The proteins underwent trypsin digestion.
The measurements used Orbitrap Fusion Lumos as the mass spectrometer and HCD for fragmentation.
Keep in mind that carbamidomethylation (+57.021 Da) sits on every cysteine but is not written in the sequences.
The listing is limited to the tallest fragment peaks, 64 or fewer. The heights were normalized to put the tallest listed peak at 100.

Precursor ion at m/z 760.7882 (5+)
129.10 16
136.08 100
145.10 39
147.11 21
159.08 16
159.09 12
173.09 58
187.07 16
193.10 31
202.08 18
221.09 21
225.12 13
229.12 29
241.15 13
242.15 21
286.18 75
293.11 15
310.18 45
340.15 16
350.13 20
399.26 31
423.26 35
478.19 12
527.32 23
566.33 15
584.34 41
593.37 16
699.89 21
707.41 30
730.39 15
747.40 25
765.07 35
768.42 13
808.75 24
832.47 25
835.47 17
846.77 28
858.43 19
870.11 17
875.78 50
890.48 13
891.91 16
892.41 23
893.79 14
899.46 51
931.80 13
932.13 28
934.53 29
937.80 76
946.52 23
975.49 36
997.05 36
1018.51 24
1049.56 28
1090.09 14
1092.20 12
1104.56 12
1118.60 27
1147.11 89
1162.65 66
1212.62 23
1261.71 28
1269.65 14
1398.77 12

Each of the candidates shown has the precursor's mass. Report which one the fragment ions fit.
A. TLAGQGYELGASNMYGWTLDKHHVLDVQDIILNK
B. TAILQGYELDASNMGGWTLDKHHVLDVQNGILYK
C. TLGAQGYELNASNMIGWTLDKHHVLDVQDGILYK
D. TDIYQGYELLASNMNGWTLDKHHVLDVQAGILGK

Answer: B

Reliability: confident, 99%
Fragment annotation:
mz,ion
129.10,y1-H2O
136.08,Y immonium
145.10,a2
147.11,y1
159.08,int(AS)
159.09,W immonium
173.09,b2
187.07,int(DA)
193.10,int(GY-CO)
202.08,int(SN)
221.09,int(GY)
229.12,int(LD)
242.15,int(LQ)
286.18,b3
293.11,int(YE)
310.18,y2
350.13,int(GYE)
399.26,b4
423.26,y3
478.19,int(QGYE)
527.32,b5
566.33,b6-H2O
584.34,b6
593.37,y5
699.89,y12²⁺
707.41,y6
747.40,b7
765.07,y20³⁺
768.42,y13²⁺
808.75,y21³⁺
832.47,y14²⁺
835.47,y7
846.77,y22³⁺
858.43,b8-H2O
875.78,y23³⁺
899.46,y24³⁺
934.53,y8
937.80,y25³⁺
946.52,y16²⁺
975.49,y26³⁺
997.05,y17²⁺
1018.51,y27³⁺
1049.56,y9
1090.09,y18²⁺
1104.56,b10
1118.60,y19²⁺
1147.11,y20²⁺
1162.65,y10
1212.62,y21²⁺
1261.71,y11
1269.65,y22²⁺
1398.77,y12